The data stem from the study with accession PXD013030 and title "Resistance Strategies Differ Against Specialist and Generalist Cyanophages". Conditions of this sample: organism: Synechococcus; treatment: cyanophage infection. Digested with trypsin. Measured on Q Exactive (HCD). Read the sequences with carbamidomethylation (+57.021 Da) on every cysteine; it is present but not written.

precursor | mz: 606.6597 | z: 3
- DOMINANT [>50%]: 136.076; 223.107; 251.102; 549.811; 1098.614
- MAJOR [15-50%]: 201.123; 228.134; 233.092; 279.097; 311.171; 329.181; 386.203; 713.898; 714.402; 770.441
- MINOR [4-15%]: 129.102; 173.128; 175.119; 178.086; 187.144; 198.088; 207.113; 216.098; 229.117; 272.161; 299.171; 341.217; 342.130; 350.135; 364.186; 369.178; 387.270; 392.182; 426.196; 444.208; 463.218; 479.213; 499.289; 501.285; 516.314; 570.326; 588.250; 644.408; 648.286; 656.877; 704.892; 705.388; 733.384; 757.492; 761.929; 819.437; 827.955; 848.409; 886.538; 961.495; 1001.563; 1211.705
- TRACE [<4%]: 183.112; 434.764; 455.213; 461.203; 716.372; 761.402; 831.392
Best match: YDLNTLPDELKELVR (0.99)
Modified residues: none
Molecular formula: C81H132N20O27
Theoretical neutral mass: 1816.9571 Da
Mass error: +0.1 ppm
Share of listed intensity explained: 71%
Bond coverage: 13 of 14
Observed mass: 1816.957 Da
Order taken from the database: L13-V14
Peak identities:
136.08 → imm(Y)
175.12 → y1
198.09 → int(NT-H2O)
201.12 → int(DL-CO)
216.10 → int(NT)
228.13 → int(LN)
229.12 → int(DL)
251.10 → a2
279.10 → b2
311.17 → int(LNT-H2O)
329.18 → int(LNT)
342.13 → int(PDE)
364.19 → a3
387.27 → y3
392.18 → b3
434.76 → y7-H2O²⁺
444.21 → int(DLNT)
455.21 → int(LPDE)
499.29 → y4-NH3
501.29 → y8²⁺
516.31 → y4
549.81 → y9²⁺
644.41 → y5
656.88 → y11²⁺
704.89 → y12-H2O²⁺
705.39 → y12-NH3²⁺
713.90 → y12²⁺
714.40 → y12²⁺ 13C
757.49 → y6
761.93 → y13-NH3²⁺
770.44 → y13²⁺
819.44 → y14-NH3²⁺
827.96 → y14²⁺
886.54 → y7
1001.56 → y8
1098.61 → y9
1211.71 → y10